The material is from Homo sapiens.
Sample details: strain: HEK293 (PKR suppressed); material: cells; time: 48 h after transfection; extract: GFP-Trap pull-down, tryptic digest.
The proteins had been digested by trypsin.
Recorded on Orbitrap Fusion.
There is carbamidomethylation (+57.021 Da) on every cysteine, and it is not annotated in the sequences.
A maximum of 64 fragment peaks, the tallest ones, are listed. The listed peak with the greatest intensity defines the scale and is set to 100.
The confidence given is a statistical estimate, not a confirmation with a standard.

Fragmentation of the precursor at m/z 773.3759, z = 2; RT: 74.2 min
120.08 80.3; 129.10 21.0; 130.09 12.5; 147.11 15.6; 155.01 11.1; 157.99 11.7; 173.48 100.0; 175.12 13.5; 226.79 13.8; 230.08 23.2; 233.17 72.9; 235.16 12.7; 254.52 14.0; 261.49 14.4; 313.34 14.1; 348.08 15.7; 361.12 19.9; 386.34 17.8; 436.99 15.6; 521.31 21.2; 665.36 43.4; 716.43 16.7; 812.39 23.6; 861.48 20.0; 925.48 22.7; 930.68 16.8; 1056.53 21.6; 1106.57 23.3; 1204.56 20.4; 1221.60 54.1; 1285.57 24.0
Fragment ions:
ion	m/z
y1 +K	147.11
y5	521.31
y7 +GS	665.36
y8 +M(+15.99)	812.39
y9 +L	925.48
y10 +M	1056.53
y12 +DN	1285.57
y1-H2O	129.10
y1-NH3	130.09
y9-CH4SO	861.48
y11-CH4SO	1106.57
y12-CH4SO	1221.60
a2	233.17
DN internal	230.08
DNM internal	361.12
imm(F)	120.08
Top candidate: FIDNMLM(+15.99)GSGAFVK [secure]
PTMs: oxidation on M7 | Monoisotopic mass: 1544.7367 Da | Cleavages seen: 7 of 13 | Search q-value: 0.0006 | Source protein: Endoribonuclease Dicer (DICER1, Q9UPY3) | Organism: Homo sapiens | Stretches of unproven order: F1-I2, D3-N4, G8-S9, G10-V13